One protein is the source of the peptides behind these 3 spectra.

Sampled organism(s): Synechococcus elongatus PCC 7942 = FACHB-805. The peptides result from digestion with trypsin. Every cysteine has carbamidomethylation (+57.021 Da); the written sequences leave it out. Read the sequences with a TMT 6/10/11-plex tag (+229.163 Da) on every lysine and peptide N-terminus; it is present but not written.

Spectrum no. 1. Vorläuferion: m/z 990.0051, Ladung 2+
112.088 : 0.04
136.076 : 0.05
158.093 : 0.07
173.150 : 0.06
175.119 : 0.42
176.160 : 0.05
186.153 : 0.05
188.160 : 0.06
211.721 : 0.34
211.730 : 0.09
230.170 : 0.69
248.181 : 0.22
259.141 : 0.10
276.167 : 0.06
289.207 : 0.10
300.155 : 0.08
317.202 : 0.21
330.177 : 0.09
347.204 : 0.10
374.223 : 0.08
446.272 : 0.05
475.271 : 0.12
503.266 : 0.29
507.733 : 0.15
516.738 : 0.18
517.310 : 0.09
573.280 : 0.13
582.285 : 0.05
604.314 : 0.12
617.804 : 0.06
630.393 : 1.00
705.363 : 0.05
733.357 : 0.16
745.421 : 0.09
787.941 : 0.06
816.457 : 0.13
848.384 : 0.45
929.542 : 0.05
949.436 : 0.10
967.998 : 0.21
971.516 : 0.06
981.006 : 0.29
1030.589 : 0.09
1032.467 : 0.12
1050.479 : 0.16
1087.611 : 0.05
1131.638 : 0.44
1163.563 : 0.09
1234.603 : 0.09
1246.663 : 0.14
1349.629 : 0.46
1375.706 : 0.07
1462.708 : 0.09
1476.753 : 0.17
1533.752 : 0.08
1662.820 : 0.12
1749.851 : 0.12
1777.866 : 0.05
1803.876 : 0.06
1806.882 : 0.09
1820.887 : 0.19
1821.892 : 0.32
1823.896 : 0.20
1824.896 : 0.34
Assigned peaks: 175.119 y1 +R, 276.167 y2 +T, 347.204 y3 +A, 446.272 y4 +V, 517.310 y5 +A, 630.393 y6 +L, 745.421 y7 +D, 816.457 y8 +A, 929.542 y9 +I, 1030.589 y10 +T, 1131.638 y11 +T, 1246.663 y12 +D, 1375.706 y13 +E, 1476.753 y14 +T, 1662.820 y16 +GE, 317.202 b1 +S, 374.223 b2 +G, 503.266 b3 +E, 604.314 b4 +T, 733.357 b5 +E, 848.384 b6 +D, 949.436 b7 +T, 1050.479 b8 +T, 1163.563 b9 +I, 1234.603 b10 +A, 1349.629 b11 +D, 1462.708 b12 +L, 1533.752 b13 +A, 158.093 y1-NH3, 259.141 y2-NH3, 330.177 y3-NH3, 1032.467 b8-H2O, 289.207 a1, 475.271 a3, 705.363 a5, 981.006 prec-H2O++, 300.155 int IAD, 112.088 immonium R-NH3, 230.170 whole tag
Possible peptides:
- SGETEDTTIADLAVATR | 99%

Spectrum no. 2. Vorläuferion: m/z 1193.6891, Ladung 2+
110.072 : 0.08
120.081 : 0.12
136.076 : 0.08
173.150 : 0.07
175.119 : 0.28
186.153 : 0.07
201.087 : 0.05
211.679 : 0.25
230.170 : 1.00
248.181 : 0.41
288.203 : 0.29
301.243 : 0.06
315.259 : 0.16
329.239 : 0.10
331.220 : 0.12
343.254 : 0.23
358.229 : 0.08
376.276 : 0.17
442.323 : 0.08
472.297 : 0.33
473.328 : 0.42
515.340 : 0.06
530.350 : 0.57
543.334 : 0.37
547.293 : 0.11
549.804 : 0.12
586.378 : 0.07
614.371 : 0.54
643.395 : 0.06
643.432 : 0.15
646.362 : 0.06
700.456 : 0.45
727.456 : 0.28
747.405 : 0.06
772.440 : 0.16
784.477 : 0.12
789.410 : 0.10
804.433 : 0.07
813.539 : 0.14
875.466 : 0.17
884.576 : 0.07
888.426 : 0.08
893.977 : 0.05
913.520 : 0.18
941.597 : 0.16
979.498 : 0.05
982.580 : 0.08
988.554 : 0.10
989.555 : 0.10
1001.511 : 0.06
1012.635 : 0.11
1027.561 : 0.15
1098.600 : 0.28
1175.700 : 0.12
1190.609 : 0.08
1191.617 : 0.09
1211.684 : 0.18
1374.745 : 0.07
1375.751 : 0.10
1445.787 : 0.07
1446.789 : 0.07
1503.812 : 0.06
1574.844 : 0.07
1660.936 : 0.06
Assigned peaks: 376.276 y1 +K, 473.328 y2 +P, 530.350 y3 +G, 643.432 y4 +L, 700.456 y5 +G, 813.539 y6 +I, 884.576 y7 +A, 941.597 y8 +G, 1012.635 y9 +A, 1175.700 y10 +Y, 343.254 b1 +I, 472.297 b2 +E, 543.334 b3 +A, 614.371 b4 +A, 727.456 b5 +L, 784.477 b6 +G, 913.520 b7 +E, 1027.561 b8 +N, 1098.600 b9 +A, 1211.684 b10 +L, 1374.745 b11 +Y, 1445.787 b12 +A, 315.259 a1, 515.340 a3, 586.378 a4, 201.087 int EA, 136.076 immonium Y, 230.170 whole tag, 1375.751 b11 isotope, 1446.789 b12 isotope
Possible peptides:
- IEAALGENALYAGAIGLGPK | 99%

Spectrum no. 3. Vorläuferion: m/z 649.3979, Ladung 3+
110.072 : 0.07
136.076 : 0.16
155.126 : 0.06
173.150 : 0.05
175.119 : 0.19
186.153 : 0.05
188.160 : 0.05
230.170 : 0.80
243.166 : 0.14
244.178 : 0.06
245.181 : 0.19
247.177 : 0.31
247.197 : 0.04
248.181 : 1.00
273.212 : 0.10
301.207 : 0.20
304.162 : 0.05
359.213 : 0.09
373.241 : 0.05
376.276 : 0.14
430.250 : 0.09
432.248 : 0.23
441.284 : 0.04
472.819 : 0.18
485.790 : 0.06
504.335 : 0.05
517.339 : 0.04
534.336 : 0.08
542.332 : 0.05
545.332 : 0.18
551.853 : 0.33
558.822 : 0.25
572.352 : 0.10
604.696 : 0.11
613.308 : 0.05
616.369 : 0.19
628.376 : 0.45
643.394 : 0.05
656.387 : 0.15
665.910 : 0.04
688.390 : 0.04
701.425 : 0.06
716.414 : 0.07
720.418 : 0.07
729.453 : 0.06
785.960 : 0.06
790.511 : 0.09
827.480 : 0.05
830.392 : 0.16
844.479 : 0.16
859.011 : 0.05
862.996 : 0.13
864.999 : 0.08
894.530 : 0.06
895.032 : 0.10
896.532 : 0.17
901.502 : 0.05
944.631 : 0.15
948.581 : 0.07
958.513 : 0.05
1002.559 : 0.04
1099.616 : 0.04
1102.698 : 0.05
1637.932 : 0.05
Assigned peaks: 376.276 y1 +K, 944.631 y4 +PNK, 472.819 y4++, 1102.698 y6 +GT, 551.853 y6++, 665.910 y8++ +LD, 701.425 y9++ +A, 301.207 b1 +A, 432.248 b2 +M, 545.332 b3 +I, 616.369 b4 +A, 729.453 b5 +L, 844.479 b6 +D, 901.502 b7 +G, 1002.559 b8 +T, 785.960 b11++ +PNK, 273.212 a1, 517.339 a3, 643.394 prec-H2O+++, 230.170 whole tag
Possible peptides:
- AMIALDGTPNKK | 99%

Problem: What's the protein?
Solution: Enolase (eno, Q31QJ8).

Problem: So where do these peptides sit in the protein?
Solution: AMIALDGTPNKK (97-108), SGETEDTTIADLAVATR (369-385), IEAALGENALYAGAIGLGPK (409-428).

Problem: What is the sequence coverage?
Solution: They cover 11% of the protein, 49 of its 430 residues.